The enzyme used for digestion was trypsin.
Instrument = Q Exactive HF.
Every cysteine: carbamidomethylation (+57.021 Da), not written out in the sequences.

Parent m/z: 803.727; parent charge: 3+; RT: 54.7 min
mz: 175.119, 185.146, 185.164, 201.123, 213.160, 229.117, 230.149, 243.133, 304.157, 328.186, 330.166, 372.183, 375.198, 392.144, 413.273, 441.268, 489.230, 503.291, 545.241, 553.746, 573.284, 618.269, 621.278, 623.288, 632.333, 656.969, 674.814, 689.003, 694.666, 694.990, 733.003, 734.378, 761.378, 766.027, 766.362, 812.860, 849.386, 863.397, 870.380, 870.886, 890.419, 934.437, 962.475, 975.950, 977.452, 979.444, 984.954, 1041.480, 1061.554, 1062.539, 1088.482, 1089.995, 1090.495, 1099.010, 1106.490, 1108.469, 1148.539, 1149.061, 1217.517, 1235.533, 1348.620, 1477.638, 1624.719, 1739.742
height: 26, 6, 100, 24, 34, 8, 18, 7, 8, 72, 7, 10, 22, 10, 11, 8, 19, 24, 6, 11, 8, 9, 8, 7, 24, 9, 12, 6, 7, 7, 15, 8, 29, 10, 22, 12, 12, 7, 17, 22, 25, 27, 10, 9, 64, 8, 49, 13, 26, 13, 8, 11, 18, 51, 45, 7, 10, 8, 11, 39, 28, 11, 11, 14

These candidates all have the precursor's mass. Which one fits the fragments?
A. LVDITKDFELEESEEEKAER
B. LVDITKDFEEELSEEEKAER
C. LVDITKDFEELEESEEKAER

Choice A, LVDITKDFELEESEEEKAER. Matching b and y ions: 29 for A, 25 for B and 26 for C.

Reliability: confident
Assigned peaks: 175.12 [y1], 185.16 [a2], 201.12 [DI-CO internal], 213.16 [b2], 229.12 [DI internal], 230.15 [TK internal], 243.13 [EL internal], 304.16 [y2], 328.19 [b3], 330.17 [DIT internal], 372.18 [y6-H2O++], 375.20 [y3], 392.14 [DFE internal], 413.27 [a4], 441.27 [b4], 489.23 [y8++], 503.29 [y4], 545.24 [y9-NH3++], 553.75 [y9++], 618.27 [y10++], 632.33 [y5], 674.81 [y11++], 694.67 [y17+++], 733.00 [y18+++], 761.38 [y6], 766.03 [y19+++], 766.36 [y19+++ 13C], 812.86 [y13++], 870.38 [y14++], 870.89 [y14++ 13C], 890.42 [y7], 934.44 [y15++], 975.95 [y16-H2O++], 977.45 [y8], 984.95 [y16++], 1041.48 [y17++], 1061.55 [b9], 1088.48 [y9-H2O], 1090.00 [y18-H2O++], 1090.50 [y18-NH3++], 1099.01 [y18++], 1106.49 [y9], 1148.54 [y19++], 1217.52 [y10-H2O], 1235.53 [y10], 1348.62 [y11], 1477.64 [y12], 1624.72 [y13], 1739.74 [y14]